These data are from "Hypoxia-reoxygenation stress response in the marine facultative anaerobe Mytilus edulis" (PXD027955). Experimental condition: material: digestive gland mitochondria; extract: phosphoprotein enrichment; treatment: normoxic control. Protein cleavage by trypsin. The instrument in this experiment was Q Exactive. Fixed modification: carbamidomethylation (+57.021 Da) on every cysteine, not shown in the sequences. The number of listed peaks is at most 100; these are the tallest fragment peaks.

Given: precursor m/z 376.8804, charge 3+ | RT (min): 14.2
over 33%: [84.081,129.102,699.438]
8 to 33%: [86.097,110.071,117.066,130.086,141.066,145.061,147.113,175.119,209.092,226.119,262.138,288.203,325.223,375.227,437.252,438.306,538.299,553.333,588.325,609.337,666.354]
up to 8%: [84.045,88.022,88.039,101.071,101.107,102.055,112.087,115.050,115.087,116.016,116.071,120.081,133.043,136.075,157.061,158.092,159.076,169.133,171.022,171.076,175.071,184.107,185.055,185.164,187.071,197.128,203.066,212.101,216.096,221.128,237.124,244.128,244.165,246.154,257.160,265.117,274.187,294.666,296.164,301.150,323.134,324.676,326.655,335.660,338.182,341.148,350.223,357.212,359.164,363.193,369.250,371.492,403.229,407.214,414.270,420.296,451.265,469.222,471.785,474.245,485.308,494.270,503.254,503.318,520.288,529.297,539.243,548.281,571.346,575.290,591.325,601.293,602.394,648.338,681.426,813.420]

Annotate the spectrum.
84.08 -> K-NH3 immonium; 86.10 -> L/I immonium; 88.04 -> D immonium; 101.11 -> K immonium; 129.10 -> y1-H2O; 130.09 -> y1-NH3; 147.11 -> y1; 159.08 -> a2; 187.07 -> b2; 244.13 -> y2-H2O; 262.14 -> y2; 325.22 -> KPV internal; 350.22 -> y6^2; 357.21 -> y3-H2O; 375.23 -> y3; 414.27 -> y7^2; 438.31 -> PVKI internal; 471.79 -> y8^2; 485.31 -> y4-H2O; 503.32 -> y4; 520.29 -> y9-H2O^2; 529.30 -> y9^2; 553.33 -> PVKID internal; 681.43 -> y6-H2O; 699.44 -> y6

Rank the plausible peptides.
1. ADDKPVKIDK 99%

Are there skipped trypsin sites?
Cleavage did not occur after K7; the total is 1.